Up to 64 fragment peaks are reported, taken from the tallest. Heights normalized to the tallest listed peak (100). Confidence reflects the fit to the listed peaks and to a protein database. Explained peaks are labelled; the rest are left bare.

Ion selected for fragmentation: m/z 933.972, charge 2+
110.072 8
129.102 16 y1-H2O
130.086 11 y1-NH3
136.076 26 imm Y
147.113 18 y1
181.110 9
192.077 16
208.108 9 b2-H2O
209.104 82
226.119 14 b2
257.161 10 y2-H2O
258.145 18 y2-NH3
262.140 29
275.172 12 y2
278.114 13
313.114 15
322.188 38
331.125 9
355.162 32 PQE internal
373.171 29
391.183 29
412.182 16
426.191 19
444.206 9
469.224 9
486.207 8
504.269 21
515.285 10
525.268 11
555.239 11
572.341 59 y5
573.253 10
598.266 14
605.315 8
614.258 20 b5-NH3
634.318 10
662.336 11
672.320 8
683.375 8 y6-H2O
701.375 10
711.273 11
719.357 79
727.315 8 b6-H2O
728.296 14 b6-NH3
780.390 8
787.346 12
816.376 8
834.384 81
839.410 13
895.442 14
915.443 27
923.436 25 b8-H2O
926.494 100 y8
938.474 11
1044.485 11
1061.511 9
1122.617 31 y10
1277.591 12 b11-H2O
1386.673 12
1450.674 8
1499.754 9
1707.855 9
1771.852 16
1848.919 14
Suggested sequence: QPYNQNPVPQEPSIQK
Confidence: strong
Other candidates: nothing close
Modified residues: none
Matched intensity: 35%
Bonds covered: 6 of 15

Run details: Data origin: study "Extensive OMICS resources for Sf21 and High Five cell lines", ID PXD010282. The study's record names Spodoptera frugiperda and Trichoplusia ni. Recorded for this sample: strain: Sf21; material: cells; extract: tryptic peptides, high pH reversed-phase prefractionated; method: MaxQuant Andromeda peak list, HCD FTMS. Digestion was done with trypsin. Fragments with a clear isotope pattern were recalculated as singly charged ions.